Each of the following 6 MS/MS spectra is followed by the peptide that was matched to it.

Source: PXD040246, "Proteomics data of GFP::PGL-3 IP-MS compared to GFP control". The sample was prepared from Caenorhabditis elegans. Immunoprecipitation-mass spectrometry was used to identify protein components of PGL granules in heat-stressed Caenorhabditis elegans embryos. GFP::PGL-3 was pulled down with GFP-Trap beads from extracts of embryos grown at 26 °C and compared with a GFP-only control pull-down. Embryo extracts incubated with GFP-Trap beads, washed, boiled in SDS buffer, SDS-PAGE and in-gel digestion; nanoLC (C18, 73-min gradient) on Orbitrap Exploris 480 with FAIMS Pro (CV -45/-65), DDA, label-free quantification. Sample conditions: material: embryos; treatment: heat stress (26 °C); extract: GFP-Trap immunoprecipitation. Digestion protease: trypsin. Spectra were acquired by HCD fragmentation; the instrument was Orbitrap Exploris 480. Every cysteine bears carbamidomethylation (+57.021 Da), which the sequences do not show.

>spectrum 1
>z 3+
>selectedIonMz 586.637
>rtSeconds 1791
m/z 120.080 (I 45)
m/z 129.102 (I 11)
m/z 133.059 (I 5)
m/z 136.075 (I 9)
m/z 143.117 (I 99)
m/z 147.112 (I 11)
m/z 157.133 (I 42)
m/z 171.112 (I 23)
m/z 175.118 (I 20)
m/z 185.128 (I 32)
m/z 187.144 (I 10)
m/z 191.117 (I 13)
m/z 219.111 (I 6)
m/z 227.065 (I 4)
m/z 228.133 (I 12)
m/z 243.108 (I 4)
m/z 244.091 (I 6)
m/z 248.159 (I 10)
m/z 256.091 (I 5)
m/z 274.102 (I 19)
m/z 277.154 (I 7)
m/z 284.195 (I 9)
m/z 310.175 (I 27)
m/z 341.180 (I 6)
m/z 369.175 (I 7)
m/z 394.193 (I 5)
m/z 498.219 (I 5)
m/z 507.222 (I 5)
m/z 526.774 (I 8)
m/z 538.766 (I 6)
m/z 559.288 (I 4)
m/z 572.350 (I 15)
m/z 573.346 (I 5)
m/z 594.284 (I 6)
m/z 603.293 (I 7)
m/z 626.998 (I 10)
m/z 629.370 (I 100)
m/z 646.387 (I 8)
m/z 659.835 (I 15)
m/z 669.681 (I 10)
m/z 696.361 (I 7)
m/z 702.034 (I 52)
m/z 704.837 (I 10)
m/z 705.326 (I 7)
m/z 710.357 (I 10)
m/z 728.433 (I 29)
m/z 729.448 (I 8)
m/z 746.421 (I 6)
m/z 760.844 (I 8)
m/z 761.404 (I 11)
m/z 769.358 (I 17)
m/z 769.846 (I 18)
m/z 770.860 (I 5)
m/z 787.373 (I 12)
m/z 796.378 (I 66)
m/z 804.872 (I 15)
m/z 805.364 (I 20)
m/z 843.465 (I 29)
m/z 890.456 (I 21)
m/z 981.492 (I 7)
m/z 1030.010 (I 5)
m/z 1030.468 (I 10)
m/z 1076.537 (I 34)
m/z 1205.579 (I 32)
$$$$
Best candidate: AIVQM[+15.9949]NNQDVGGQLVR - near certain, 99%
Share of listed intensity explained: 30%; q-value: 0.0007; Precursor neutral mass: 1756.889 Da; Stretches of unproven order: A1-I2, Q4-M5, G12-V15
Peak assignments:
629.370 → y6
157.133 → a2
185.128 → b2
728.433 → y7
843.465 → y8
175.118 → y1
769.358 → b7-H2O
572.350 → y5
787.373 → b7
1030.468 → b9
284.195 → b3
559.288 → b5
243.108 → internal GGQ

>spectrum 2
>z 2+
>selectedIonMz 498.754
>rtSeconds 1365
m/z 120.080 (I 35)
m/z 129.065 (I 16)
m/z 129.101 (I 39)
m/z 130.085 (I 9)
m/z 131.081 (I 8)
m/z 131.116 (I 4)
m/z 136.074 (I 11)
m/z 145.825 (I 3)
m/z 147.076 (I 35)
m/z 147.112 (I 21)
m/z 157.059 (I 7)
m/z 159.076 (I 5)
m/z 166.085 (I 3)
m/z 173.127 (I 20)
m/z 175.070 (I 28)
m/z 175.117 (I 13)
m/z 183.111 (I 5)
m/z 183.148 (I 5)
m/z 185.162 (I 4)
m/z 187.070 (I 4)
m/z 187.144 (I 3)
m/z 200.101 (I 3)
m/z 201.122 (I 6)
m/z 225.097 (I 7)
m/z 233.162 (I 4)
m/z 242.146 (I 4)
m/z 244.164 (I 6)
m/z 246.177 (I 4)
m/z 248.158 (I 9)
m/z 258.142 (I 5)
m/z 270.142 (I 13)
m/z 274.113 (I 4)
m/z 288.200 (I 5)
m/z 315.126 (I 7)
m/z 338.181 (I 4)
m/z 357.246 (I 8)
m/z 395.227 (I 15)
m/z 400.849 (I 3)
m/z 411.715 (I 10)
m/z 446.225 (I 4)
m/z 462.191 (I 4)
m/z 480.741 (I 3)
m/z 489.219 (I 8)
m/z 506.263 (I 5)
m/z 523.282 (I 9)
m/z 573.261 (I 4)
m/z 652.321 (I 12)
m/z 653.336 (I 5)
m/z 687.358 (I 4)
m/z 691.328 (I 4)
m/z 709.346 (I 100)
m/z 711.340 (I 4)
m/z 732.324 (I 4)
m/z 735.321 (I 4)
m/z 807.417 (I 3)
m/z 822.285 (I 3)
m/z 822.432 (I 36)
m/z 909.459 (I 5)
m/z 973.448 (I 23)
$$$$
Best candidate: SSLGEQFTK - near certain, 99%
Share of listed intensity explained: 71%; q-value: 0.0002; Precursor neutral mass: 995.493 Da; Stretches of unproven order: none
Peak assignments:
709.346 → y6
129.101 → y1-H2O
822.432 → y7
120.080 → imm(F)
147.076 → a2
175.070 → b2
147.112 → y1
173.127 → internal SL-CO
395.227 → y3
270.142 → b3-H2O
652.321 → y5
411.715 → y7++
130.085 → y1-NH3
248.158 → y2
523.282 → y4
157.059 → b2-H2O
315.126 → internal GEQ
201.122 → internal SL
183.111 → internal SL-H2O
909.459 → y8
258.142 → internal SLG
159.076 → internal GE-CO
506.263 → y4-NH3
691.328 → y6-H2O
732.324 → b7-NH3
462.191 → internal GEQF
187.070 → internal GE
446.225 → y8-H2O++

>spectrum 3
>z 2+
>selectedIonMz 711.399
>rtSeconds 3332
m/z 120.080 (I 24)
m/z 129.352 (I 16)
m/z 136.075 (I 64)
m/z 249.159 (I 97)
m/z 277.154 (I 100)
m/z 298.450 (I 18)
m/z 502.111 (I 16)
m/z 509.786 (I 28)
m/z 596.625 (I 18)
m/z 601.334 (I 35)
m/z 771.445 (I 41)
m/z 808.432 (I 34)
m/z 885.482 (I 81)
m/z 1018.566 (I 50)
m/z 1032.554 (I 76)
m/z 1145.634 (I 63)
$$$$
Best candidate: YLLFNGIANQLR - very likely, 90%
Share of listed intensity explained: 76%; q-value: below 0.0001; Precursor neutral mass: 1420.783 Da; Stretches of unproven order: Y1-L2, G6-I7, A8-R12
Peak assignments:
277.154 → b2
249.159 → a2
885.482 → y8
1032.554 → y9
136.075 → imm(Y)
1145.634 → y10
771.445 → y7
601.334 → y5
120.080 → imm(F)

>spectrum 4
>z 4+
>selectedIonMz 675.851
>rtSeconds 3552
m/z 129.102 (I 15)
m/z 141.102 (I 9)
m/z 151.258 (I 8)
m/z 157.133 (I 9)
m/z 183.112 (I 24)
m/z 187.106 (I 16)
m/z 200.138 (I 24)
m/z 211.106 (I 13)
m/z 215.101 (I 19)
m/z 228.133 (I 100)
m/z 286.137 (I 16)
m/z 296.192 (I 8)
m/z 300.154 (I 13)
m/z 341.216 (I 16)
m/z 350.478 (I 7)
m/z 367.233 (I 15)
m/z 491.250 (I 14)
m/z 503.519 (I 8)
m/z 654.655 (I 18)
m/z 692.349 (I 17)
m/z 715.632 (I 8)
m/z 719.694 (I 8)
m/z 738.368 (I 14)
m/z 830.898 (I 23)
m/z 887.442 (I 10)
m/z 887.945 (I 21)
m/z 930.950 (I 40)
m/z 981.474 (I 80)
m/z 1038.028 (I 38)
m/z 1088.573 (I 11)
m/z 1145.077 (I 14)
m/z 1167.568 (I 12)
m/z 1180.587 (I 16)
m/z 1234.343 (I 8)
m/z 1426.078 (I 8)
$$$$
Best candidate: LNLADVLTSLGEHGIADSKYEQAQK - very likely, 90%
Share of listed intensity explained: 79%; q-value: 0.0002; Precursor neutral mass: 2699.375 Da; Stretches of unproven order: L1-N2, D5-V6, G11-I15, A16-D17, S18-K25
Peak assignments:
228.133 → b2
981.474 → y18++
930.950 → y17++
1038.028 → y19++
200.138 → a2
830.898 → y15++
887.945 → y16++ isotope
215.101 → internal DV
654.655 → y18+++
692.349 → y19+++
286.137 → internal ADV
187.106 → internal DV-CO
341.216 → b3
1180.587 → y22++
129.102 → y1-H2O
491.250 → y8++
1145.077 → y21++
211.106 → b2-NH3
300.154 → internal LAD
1167.568 → y10
887.442 → y16++

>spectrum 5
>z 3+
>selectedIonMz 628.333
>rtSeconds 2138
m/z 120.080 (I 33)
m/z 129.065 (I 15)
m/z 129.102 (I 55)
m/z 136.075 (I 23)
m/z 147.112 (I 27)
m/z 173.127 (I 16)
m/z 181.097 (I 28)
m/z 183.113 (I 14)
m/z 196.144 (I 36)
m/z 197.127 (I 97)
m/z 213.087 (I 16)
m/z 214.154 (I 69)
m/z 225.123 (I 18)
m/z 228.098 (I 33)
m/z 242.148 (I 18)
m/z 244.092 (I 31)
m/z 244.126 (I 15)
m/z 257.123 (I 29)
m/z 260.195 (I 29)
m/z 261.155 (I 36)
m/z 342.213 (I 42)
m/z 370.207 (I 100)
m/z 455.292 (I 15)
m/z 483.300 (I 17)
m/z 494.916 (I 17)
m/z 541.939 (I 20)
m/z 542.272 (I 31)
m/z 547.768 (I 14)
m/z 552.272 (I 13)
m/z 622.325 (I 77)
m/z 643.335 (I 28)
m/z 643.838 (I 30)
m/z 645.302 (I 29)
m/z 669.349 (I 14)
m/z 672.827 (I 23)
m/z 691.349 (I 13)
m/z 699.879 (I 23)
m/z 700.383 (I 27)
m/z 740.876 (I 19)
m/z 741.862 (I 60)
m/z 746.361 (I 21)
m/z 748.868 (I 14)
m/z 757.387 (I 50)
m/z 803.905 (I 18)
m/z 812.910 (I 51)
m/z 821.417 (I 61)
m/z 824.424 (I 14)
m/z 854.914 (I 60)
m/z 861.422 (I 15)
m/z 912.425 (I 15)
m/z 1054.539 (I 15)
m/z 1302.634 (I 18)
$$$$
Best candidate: QIQDIENDRIHFLNK - very likely, 90%
Share of listed intensity explained: 54%; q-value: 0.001; Precursor neutral mass: 1881.977 Da; Stretches of unproven order: Q1-I2, E6-L13
Peak assignments:
370.207 → b3
622.325 → prec-H2O+++
214.154 → a2
821.417 → y13++
129.102 → y1-H2O
812.910 → y13-NH3++
757.387 → y12++
342.213 → a3
261.155 → y2
120.080 → imm(F)
244.092 → internal QD
643.838 → y10++ isotope
643.335 → y10++
147.112 → y1
700.383 → y11++ isotope
672.827 → b11-H2O++
699.879 → y11++
746.361 → b12-H2O++
242.148 → b2
225.123 → b2-NH3
244.126 → y2-NH3
547.768 → b9-H2O++
748.868 → y12-NH3++

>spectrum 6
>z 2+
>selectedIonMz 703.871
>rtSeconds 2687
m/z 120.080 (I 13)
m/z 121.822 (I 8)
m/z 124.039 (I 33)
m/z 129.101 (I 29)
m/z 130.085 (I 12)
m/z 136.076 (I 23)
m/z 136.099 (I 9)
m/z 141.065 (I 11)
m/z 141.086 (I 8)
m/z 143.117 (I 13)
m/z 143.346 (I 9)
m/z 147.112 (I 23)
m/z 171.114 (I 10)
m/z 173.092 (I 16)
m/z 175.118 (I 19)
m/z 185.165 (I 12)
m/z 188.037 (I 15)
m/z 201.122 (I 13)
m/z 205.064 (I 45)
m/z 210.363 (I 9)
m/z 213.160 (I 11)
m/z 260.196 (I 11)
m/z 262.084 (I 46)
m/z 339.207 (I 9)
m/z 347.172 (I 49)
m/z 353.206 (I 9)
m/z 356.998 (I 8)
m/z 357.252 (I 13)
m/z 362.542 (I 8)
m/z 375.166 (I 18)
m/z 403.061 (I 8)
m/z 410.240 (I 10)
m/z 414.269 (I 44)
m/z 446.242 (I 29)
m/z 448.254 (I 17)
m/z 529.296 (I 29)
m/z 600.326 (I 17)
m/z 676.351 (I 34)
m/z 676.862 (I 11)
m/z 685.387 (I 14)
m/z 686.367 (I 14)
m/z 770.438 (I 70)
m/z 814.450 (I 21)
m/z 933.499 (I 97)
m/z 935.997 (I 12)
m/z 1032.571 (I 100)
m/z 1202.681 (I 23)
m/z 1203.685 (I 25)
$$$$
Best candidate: GM[+15.9949]GIVYGLADGPLK - near certain, 99%
Share of listed intensity explained: 68%; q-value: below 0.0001; Precursor neutral mass: 1405.727 Da; Stretches of unproven order: G1-M2, G7-L8
Peak assignments:
1032.571 → y10
933.499 → y9
770.438 → y8
347.172 → a4
262.084 → b3
205.064 → b2
414.269 → y4
529.296 → y5
129.101 → y1-H2O
1203.685 → y12 isotope
136.076 → imm(Y)
147.112 → y1
1202.681 → y12
375.166 → b4
600.326 → y6
357.252 → y3
143.117 → internal GI-CO
185.165 → internal IV-CO
130.085 → y1-NH3
260.196 → y2
213.160 → internal IV
141.065 → b2-CH4SO
410.240 → b5-CH4SO
171.114 → internal GI